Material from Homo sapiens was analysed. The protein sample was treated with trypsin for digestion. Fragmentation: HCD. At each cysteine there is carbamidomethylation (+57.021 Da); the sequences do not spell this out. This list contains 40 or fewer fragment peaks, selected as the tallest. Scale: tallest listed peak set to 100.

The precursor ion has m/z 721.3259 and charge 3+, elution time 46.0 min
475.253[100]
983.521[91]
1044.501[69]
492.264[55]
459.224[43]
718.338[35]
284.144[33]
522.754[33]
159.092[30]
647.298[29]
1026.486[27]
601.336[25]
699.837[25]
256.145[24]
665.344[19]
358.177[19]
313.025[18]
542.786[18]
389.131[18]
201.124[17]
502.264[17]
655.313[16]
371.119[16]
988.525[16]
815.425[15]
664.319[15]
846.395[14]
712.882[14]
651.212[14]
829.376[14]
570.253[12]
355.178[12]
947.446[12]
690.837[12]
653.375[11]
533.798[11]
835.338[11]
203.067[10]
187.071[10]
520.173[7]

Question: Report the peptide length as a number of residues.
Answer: It contains 21 residues.

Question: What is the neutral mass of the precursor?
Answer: Result 2160.956 Da; calc: (m/z − 1.00728) × 3.

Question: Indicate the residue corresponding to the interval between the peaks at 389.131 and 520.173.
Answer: Taking the difference yields 131.042, in agreement with methionine (M), residue mass 131.040.

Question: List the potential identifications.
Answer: SDGEMMIAPWPTQAGDPSSGK, secure

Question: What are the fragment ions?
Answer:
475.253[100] y5
983.521[91] ?
1044.501[69] y11
492.264[55] ?
459.224[43] ?
718.338[35] y8
284.144[33] ?
522.754[33] y11++
159.092[30] imm(W)
647.298[29] y7
1026.486[27] y11-H2O
601.336[25] ?
699.837[25] y14++
256.145[24] ?
665.344[19] ?
358.177[19] ?
313.025[18] ?
542.786[18] ?
389.131[18] b4
201.124[17] ?
502.264[17] ?
655.313[16] y13-H2O++
371.119[16] b4-H2O
988.525[16] ?
815.425[15] ?
664.319[15] y13++
846.395[14] y9
712.882[14] ?
651.212[14] b6
829.376[14] y9-NH3
570.253[12] int(PTQAGD)
355.178[12] int(APW)
947.446[12] y10
690.837[12] y14-H2O++
653.375[11] ?
533.798[11] ?
835.338[11] b8
203.067[10] b2
187.071[10] int(GE)
520.173[7] b5